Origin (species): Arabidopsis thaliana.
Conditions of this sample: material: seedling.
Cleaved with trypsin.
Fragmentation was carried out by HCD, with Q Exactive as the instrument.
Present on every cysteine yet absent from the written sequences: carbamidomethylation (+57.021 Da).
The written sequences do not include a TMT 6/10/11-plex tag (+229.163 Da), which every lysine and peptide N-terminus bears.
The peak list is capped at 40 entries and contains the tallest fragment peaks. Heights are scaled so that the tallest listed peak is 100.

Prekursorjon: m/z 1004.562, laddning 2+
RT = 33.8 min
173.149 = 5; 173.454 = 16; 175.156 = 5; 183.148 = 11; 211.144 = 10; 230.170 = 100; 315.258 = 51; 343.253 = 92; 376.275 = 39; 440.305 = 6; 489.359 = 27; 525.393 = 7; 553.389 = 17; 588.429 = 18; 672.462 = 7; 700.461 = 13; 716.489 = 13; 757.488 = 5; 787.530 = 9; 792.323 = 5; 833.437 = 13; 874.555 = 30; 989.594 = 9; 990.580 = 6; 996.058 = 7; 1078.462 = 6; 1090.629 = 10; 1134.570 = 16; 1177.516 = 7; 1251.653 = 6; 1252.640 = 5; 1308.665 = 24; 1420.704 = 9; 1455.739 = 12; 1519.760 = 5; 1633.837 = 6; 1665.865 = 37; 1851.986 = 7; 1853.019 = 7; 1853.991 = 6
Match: no reliable match
Observed mass: 2007.109 Da